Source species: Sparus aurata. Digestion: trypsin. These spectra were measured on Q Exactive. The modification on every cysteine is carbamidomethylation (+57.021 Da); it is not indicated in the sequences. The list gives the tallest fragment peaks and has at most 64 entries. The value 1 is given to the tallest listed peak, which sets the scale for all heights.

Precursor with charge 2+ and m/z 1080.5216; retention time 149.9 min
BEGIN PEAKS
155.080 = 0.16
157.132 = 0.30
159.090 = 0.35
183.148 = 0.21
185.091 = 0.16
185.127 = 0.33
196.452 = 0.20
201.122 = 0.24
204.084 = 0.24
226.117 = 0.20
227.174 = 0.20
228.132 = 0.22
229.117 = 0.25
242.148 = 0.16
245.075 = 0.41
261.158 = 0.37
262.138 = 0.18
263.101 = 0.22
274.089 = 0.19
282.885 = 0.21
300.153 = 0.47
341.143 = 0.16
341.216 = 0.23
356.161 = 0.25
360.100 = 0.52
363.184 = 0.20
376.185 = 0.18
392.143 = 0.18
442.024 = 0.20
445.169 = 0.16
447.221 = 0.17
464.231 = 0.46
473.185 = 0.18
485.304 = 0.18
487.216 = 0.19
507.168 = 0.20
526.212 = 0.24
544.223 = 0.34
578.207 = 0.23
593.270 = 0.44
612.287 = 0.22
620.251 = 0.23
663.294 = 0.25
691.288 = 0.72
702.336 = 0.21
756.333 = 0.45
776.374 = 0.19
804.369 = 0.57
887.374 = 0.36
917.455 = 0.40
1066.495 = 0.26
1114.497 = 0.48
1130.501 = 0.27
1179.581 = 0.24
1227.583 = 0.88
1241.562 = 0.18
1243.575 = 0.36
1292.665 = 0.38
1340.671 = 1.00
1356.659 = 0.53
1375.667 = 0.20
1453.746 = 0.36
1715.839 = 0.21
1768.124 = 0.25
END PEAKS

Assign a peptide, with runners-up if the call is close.
ALDEDFIILNLM(ox)YETTDK (prob. 99%)

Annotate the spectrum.
262.138 y2+
363.184 y3+
464.231 y4+
593.270 y5+
756.333 y6+
1130.501 y9+
1243.575 y10+
1356.659 y11+
185.127 b2+
300.153 b3+
544.223 b5+
691.288 b6+
804.369 b7+
917.455 b8+
1066.495 y9-CH4SO+
1179.581 y10-CH4SO+
1292.665 y11-CH4SO+
526.212 b5-H2O+
157.132 a2+
663.294 a6+
776.374 a7+
341.216 int ILN
360.100 int DED
376.185 int DFI
392.143 int EDF
473.185 int LDED
507.168 int DEDF